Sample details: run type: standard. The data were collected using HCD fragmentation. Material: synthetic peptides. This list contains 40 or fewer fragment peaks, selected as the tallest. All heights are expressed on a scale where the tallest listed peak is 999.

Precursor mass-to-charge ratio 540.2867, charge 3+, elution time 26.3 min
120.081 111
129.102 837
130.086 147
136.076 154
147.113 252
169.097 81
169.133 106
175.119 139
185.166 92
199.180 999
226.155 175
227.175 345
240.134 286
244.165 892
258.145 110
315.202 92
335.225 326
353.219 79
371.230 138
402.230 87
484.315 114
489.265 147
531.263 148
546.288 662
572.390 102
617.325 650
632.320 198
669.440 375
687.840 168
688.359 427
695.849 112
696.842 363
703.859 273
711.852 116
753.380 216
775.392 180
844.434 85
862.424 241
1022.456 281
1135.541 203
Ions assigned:
mz,ion
129.102,y1-H2O+
130.086,y1-NH3+
147.113,y1+
169.097,AP internal
199.180,a2+
226.155,y2-H2O+
227.175,b2+
240.134,EK-H2O internal
244.165,y2+
258.145,EK internal
315.202,y3+
353.219,LEK-H2O internal
371.230,LEK internal
402.230,y4+
484.315,b4+
489.265,y5+
546.288,y6+
617.325,y7+
632.320,y13++
687.840,y14-H2O++
688.359,y8+
696.842,y14++
753.380,y15++
775.392,y9+
862.424,y10+
1022.456,y11+
1135.541,y12+
Sequence: LLEKLC[+57.0215]SSAAGSSAPK
Est. probability: 99%
Lower-ranked matches: nothing close
Matched intensity: 80% | Bonds covered: 15 of 15 | Order taken from the database: none